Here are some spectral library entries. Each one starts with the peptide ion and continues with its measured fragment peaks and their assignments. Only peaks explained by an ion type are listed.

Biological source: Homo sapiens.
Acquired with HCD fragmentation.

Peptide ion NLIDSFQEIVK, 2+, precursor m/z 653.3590
(120.082,101) [imm(F)]
(129.103,111) [y1-H2O]
(130.087,48) [y1-NH3]
(147.114,105) [y1]
(200.140,999) [a2]
(215.140,87) [internal-EI-CO]
(228.135,450) [b2]
(243.134,80) [internal-EI]
(246.183,28) [y2]
(323.209,28) [b3-H2O]
(324.192,30) [b3-NH3]
(341.220,202) [b3]
(359.267,40) [y3]
(488.311,31) [y4]
(616.374,25) [y5]
(763.440,31) [y6]
(850.467,233) [y7]
(965.496,581) [y8]
(1078.583,561) [y9]
Match probability: 99%

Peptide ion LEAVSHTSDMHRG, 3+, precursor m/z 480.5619
(110.071,236) [imm(H)]
(143.118,218) [internal-AV-CO]
(171.112,104) [internal-AV]
(173.092,65) [internal-EA-CO]
(197.103,107) [internal-SH-CO]
(201.087,158) [internal-EA]
(215.139,999) [a2]
(225.098,358) [internal-SH]
(239.114,69) [internal-HT]
(243.134,395) [b2]
(250.623,114) [y4++]
(308.137,52) [y5++]
(326.147,71) [internal-SHT]
(369.201,54) [y3]
(461.701,314) [y8-H2O++]
(470.705,359) [y8++]
(483.215,63) [y4-NH3]
(500.239,355) [y4]
(505.216,356) [y9-H2O++]
(514.222,734) [y9++]
(554.754,53) [y10-H2O++]
(563.756,247) [y10++]
(590.269,158) [y11-H2O++]
(599.274,681) [y11++]
(615.266,113) [y5]
(654.791,288) [y12-H2O++]
(663.795,335) [y12++]
(702.298,467) [y6]
(785.335,162) [y7-H2O]
(786.321,108) [y7-NH3]
(803.346,951) [y7]
(940.406,212) [y8]
(1009.430,85) [y9-H2O]
(1027.437,402) [y9]
Match probability: 99%

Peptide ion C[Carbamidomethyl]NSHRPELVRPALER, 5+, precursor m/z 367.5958
(110.072,384) [imm(H)]
(112.088,248) [imm(R-NH3)]
(175.119,999) [y1]
(286.152,283) [y2-H2O]
(304.162,595) [y2]
(417.245,202) [y3]
(420.757,329) [y7++]
(432.677,196) [b7-NH3++]
(445.934,354) [y11+++]
(446.269,375) [y11+++ 13C]
(477.300,317) [y8++]
(488.282,284) [y4]
(491.621,281) [y12+++]
(520.632,356) [y13+++]
(541.819,151) [y9++]
(585.336,260) [y5]
(590.346,295) [y10++]
Match probability: 99%

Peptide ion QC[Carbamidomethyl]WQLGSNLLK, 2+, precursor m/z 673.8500
(129.102,450) [y1-H2O]
(130.086,197) [y1-NH3]
(133.043,89) [imm(C(cam))]
(147.112,325) [y1]
(159.091,999) [imm(W)]
(259.102,45) [internal-GSN]
(260.196,256) [y2]
(271.085,157) [b2-H2O]
(272.068,210) [b2-NH3]
(289.096,307) [b2]
(297.154,143) [internal-SNL-H2O]
(315.142,214) [internal-WQ]
(315.167,195) [internal-SNL]
(347.118,41) [internal-C[Carbamidomethyl]W]
(372.186,130) [internal-LGSN]
(373.279,95) [y3]
(428.250,467) [y8-NH3++]
(458.148,221) [b3-NH3]
(475.173,121) [b3]
(487.322,124) [y4]
(574.354,165) [y5]
(585.221,111) [b4-H2O]
(631.375,601) [y6]
(664.843,401) [parent-H2O++]
(744.461,517) [y7]
(855.492,284) [y8-NH3]
(872.519,112) [y8]
(956.399,157) [b8-H2O]
(957.384,49) [b8-NH3]
(1058.597,255) [y9]
(1069.488,103) [b9-H2O]
(1070.478,49) [b9-NH3]
(1218.625,49) [y10]
Match probability: 99%

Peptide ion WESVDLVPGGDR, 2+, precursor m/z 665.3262
(159.092,256) [imm(W)]
(175.119,114) [y1]
(229.121,25) [internal-DL]
(288.135,176) [a2]
(302.136,19) [internal-SVD]
(316.130,299) [b2]
(328.190,17) [internal-VDL]
(385.151,110) [b3-H2O]
(403.161,107) [b3]
(484.217,98) [b4-H2O]
(501.242,999) [y5]
(600.315,266) [y6]
(713.398,282) [y7]
(828.424,436) [y8]
(927.483,116) [y9]
(1014.524,694) [y10]
(1126.537,36) [y11-NH3]
(1143.564,93) [y11]
Match probability: 99%